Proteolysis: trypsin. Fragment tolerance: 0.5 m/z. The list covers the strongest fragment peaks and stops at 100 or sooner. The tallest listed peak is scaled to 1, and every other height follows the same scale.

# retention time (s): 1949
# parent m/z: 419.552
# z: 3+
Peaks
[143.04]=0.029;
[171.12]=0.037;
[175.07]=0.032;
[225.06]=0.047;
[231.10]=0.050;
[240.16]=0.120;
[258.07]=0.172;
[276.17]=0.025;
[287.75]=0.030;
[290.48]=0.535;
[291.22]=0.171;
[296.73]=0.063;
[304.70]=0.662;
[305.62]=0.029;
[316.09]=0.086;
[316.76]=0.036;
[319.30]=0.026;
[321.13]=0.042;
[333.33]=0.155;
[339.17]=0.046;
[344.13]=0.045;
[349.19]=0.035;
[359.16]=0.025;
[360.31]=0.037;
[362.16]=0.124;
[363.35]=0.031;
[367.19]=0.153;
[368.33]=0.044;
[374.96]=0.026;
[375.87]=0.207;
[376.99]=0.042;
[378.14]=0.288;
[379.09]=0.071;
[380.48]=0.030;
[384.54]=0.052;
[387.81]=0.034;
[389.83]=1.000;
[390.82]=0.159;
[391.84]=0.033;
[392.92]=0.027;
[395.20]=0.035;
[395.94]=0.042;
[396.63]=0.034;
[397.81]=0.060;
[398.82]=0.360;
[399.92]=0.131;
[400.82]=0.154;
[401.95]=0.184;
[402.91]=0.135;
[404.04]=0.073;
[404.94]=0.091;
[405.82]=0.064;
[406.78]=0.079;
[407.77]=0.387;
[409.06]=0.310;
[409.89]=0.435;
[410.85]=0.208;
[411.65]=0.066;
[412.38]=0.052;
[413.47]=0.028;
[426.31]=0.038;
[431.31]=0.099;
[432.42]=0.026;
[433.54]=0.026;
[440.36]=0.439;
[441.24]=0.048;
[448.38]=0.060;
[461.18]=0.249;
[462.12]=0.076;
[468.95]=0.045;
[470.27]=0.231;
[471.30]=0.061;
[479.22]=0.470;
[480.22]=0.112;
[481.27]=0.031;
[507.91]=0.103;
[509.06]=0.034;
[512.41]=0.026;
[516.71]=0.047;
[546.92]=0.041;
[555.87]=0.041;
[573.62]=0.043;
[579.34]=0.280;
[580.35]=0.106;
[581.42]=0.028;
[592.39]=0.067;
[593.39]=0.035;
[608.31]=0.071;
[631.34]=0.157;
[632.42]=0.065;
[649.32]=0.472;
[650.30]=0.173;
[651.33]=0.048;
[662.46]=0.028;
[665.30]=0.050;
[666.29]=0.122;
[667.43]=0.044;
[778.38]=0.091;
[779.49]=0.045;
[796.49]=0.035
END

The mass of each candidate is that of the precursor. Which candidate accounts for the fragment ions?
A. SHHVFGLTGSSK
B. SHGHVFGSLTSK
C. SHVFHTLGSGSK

Option A.

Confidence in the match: 99%
What each peak is: 225.06 b2+, 240.16 y5++, 304.70 b5++, 321.13 y3+, 333.33 b6++, 362.16 b3+, 363.35 b3+ iso1, 378.14 y4+, 379.09 y4+ iso1, 389.83 b7++, 398.82 y8++, 431.31 b8-H2O++, 440.36 b8++, 461.18 b4+, 462.12 b4+ iso1, 479.22 y5+, 480.22 y5+ iso1, 507.91 y10-H2O++, 592.39 y6+, 593.39 y6+ iso1, 608.31 b5+, 649.32 y7+, 650.30 y7+ iso1, 665.30 b6+, 778.38 b7+, 779.49 b7+ iso1, 796.49 y8+